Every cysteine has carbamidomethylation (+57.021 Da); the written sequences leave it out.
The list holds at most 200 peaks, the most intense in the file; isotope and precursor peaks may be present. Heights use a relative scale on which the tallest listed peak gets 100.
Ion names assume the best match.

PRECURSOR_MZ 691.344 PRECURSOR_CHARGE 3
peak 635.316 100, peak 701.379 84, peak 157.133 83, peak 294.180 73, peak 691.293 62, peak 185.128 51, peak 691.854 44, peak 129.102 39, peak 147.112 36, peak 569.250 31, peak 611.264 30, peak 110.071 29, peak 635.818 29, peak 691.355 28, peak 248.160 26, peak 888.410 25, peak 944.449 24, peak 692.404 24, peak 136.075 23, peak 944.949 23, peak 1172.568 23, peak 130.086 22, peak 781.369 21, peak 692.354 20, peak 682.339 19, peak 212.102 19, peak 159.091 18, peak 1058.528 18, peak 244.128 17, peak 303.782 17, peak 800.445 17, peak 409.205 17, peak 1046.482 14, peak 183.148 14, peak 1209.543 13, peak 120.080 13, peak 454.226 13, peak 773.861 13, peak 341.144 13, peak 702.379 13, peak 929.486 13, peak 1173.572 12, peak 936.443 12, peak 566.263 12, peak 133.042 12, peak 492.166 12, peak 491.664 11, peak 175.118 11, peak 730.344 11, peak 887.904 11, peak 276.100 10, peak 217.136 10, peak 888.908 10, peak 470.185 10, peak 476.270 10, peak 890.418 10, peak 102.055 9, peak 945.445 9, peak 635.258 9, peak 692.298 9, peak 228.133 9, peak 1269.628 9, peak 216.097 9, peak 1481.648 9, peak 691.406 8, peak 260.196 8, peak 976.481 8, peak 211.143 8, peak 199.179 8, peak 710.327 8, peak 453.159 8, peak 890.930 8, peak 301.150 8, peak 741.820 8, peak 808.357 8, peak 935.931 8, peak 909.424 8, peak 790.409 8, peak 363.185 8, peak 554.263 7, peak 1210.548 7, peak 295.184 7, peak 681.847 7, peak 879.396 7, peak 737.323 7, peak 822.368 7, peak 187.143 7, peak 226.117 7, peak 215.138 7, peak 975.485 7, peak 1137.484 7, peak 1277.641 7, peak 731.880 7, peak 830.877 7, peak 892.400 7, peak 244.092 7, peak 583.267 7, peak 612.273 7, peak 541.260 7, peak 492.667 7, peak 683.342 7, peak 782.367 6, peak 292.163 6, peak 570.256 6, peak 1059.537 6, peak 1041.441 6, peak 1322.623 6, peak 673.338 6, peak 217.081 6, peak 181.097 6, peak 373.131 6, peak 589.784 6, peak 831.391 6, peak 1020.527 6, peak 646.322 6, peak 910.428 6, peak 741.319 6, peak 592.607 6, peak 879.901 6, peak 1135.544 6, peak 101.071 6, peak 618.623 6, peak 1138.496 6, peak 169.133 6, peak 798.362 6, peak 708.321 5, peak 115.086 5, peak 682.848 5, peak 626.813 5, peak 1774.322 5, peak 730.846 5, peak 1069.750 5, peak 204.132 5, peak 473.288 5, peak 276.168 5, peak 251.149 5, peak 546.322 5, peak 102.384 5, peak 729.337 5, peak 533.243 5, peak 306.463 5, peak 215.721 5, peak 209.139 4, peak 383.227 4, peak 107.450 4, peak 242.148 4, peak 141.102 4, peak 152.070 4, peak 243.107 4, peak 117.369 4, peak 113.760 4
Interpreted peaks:
* 147.112 = y1
* 294.180 = y2
* 409.205 = y3
* 611.264 = y5
* 710.327 = y6
* 781.369 = y7
* 909.424 = y8
* 1046.482 = y9
* 1209.543 = y10
* 1322.623 = y11
* 730.344 = y12++
* 773.861 = y13++
* 830.877 = y14++
* 887.904 = y15++
* 944.449 = y16++
* 185.128 = b2
* 646.322 = b11++
* 681.847 = b12++
* 129.102 = y1-H2O
* 130.086 = y1-NH3
* 276.168 = y2-H2O
* 892.400 = y8-NH3
* 822.368 = y14-NH3++
* 879.396 = y15-NH3++
* 935.931 = y16-NH3++
* 673.338 = b12-NH3++
* 157.133 = a2
* 101.071 = imm. Q
* 110.071 = imm. H
* 120.080 = imm. F
* 136.075 = imm. Y
* 295.184 = y2 13C
* 612.273 = y5 13C
* 730.846 = y12++ 13C
* 782.367 = y7 13C
* 879.901 = y15-NH3++ 13C
* 910.428 = y8 13C
* 944.949 = y16++ 13C
* 945.445 = y16++ 13C2
* 1210.548 = y10 13C
Rank 1: ALLNNSHLYHQAVSDDFK
Confidence in the match: almost certain
Modified residues: none
Molecular formula: C92H138N26O29
Share of listed intensity explained: 35%
Backbone bonds with an ion: 15 of 17
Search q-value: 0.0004
Neutral mass: 2071.010 Da
Order not shown by the fragments: A1-L2, S14-D15

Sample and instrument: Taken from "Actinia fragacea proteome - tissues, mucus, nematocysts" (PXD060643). This sample is of Actinia fragacea origin. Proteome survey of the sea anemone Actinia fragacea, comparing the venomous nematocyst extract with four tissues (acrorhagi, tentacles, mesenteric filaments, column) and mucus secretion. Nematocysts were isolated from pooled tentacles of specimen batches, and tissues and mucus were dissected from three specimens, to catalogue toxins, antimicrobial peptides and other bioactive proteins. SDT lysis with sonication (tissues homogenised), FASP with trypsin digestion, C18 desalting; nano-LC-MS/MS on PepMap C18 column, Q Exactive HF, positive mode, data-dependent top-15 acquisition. The sample: extract: SDT buffer protein extract, trypsin digest. The protease used was trypsin. Spectra were acquired by HCD fragmentation; the instrument was Q Exactive HF.